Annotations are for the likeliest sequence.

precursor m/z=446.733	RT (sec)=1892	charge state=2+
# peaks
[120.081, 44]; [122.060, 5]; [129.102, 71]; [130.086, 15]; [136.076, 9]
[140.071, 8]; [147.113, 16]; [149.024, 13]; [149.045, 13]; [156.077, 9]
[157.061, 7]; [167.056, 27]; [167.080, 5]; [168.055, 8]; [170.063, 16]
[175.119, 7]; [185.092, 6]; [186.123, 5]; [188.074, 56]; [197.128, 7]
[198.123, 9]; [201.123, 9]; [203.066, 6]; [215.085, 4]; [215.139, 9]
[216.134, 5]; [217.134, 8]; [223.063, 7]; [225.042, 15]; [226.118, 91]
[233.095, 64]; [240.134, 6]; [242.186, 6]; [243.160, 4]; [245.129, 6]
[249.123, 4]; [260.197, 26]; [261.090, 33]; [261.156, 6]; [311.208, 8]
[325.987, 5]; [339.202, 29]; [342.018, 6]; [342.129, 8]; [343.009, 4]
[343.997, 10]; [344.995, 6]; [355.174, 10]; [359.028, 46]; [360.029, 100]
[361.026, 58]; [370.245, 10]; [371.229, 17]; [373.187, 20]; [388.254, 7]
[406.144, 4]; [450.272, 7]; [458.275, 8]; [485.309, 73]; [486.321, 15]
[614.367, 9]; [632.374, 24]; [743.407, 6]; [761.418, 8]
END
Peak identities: 147.11 y1, 260.20 y2, 388.25 y3, 485.31 y4, 243.16 y4²⁺, 632.37 y5, 761.42 y6, 261.09 b2, 129.10 y1-H2O, 130.09 y1-NH3, 242.19 y2-H2O, 370.25 y3-H2O, 371.23 y3-NH3, 743.41 y6-H2O, 233.10 a2, 339.20 int. PQI, 373.19 int. FPQ, 120.08 immonium F
Possible peptides: {"MEFPQIK": "very high, 99%"}
Modifications: none
Theoretical neutral mass: 891.4524 Da
Explained intensity: 41%
Bond coverage: 6 of 6
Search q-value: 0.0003
Residues the ladder does not order: none

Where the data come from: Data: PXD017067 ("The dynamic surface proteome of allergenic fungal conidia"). Experimental condition: organism: Alternaria alternata; material: resting conidia. Enzymatic digestion was performed using trypsin. Analysis was carried out on Q Exactive.